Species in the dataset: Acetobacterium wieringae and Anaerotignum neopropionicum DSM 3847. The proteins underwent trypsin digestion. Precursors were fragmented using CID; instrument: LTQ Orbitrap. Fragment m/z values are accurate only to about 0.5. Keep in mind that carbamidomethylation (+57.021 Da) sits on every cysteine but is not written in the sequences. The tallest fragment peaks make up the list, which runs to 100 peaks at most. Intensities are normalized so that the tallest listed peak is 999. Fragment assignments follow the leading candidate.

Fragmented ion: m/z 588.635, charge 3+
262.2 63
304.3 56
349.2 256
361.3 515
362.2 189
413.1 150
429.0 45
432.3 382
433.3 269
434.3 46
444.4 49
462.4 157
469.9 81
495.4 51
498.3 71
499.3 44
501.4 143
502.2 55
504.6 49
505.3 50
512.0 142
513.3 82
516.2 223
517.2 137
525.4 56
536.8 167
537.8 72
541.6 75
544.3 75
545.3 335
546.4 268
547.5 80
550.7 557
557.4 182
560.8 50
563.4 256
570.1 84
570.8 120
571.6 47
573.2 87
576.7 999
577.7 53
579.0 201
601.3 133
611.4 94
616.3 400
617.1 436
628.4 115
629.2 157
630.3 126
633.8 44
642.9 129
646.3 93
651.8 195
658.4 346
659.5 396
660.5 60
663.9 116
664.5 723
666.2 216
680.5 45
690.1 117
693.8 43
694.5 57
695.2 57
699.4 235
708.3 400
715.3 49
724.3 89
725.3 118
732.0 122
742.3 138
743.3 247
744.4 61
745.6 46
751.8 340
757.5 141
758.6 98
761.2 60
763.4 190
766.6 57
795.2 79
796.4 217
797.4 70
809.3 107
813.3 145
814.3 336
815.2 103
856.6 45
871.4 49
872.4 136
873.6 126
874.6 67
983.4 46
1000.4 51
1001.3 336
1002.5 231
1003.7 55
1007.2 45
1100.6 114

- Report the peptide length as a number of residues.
  It contains 16 residues.

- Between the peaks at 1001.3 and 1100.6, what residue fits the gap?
  Subtraction gives 99.3, which matches the residue mass of valine (V) (99.1).

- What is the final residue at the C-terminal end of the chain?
  It is lysine (K).

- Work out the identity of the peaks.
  {"y_6+": 664.5, "b_10++": 550.7, "b_13++": 708.3, "b_14++": 751.8, "b_9+": 1001.3, "y_3+": 349.2, "y_5+": 563.4, "b_12++ or y_12-H2O++": 651.8, "y_7+": 763.4, "b_5+": 557.4, "y_4+": 462.4, "b_9++": 501.4, "b_7+": 757.5, "b_8+": 872.4, "b_11++": 601.3, "b_6+": 628.4, "b_10+": 1100.6, "b_6-NH3+": 611.4, "y_6-H2O+": 646.3, "y_2+": 262.2}

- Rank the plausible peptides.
  KTVDIAEDEVTTLSDK (very high)

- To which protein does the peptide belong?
  Copper amine oxidase-like N-terminal domain-containing protein (CLNEO_01590, A0A136WHZ4, Anaerotignum neopropionicum), residues 218 to 233.

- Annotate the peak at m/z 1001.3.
  The peak at m/z 1001.3 comes from b_9+, that is, the first 9 residues (KTVDIAEDE), charge 1+.

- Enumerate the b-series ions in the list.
  b5, b6, b7, b8, b9, b10, b11, b13 and b14.